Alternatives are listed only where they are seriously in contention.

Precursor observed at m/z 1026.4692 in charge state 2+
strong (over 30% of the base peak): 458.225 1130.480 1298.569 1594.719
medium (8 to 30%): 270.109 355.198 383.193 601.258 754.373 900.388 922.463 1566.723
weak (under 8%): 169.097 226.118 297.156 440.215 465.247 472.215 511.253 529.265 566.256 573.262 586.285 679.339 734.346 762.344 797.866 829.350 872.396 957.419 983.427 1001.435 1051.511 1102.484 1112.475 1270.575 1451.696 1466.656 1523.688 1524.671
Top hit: DRAEEPMATEPAPAGAPGDLG - high, 99%
Modifications: none
From protein: Clustered mitochondria protein homolog (CLUH, O75153)
Protein's organism: Homo sapiens
Fragment matches: 169.097 = PA internal; 226.118 = PAG internal; 270.109 = PGD internal; 297.156 = APAG internal; 383.193 = PGDL internal; 440.215 = y(5)-H2O; 458.225 = y(5); 465.247 = PAPAGA internal; 472.215 = b(4); 511.253 = y(6)-H2O; 529.265 = y(6); 573.262 = a(5); 586.285 = y(7); 601.258 = b(5); 754.373 = y(9); 762.344 = b(15)²⁺; 797.866 = b(16)²⁺; 829.350 = b(7); 872.396 = a(8); 900.388 = b(8); 922.463 = y(11); 983.427 = b(9)-H2O; 1001.435 = b(9); 1051.511 = y(12); 1102.484 = a(10); 1112.475 = b(10)-H2O; 1130.480 = b(10); 1270.575 = a(12); 1298.569 = b(12); 1451.696 = y(16); 1466.656 = b(14); 1523.688 = b(15); 1566.723 = a(16); 1594.719 = b(16)

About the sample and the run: Sample origin: Homo sapiens. Peptides were fragmented with HCD.